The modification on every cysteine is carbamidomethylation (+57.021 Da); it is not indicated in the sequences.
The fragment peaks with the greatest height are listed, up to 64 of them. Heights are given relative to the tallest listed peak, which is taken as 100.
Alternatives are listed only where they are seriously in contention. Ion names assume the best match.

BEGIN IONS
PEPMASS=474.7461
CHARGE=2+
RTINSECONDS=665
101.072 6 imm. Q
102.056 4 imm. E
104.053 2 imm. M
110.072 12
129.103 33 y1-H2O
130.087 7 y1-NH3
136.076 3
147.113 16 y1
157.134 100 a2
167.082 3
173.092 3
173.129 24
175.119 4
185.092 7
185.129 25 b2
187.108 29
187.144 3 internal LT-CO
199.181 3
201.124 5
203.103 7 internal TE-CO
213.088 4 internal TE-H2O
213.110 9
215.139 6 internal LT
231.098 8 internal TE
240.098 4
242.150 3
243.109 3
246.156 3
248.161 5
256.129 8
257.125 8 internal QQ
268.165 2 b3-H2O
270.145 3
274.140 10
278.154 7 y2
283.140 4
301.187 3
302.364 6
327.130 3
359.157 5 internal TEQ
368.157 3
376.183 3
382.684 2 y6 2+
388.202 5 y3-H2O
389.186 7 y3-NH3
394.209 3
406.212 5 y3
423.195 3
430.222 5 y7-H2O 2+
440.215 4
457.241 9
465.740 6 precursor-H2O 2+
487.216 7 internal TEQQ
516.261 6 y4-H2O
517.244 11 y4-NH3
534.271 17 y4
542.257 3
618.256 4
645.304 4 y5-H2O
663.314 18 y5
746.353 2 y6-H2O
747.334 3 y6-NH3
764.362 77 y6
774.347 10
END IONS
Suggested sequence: ALTEQQMK
Confidence: very high
PTMs: none
Mass error: +3.2 ppm
Intensity explained: 68%
Termini: one end was not made by the enzyme
Order not fixed by the main ion series: A1-L2

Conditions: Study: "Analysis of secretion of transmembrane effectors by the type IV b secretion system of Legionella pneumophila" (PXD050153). The specimen is from Legionella pneumophila. Proteins were cut into peptides with trypsin. Mass spectrometer: Q Exactive. Fragmentation method: HCD.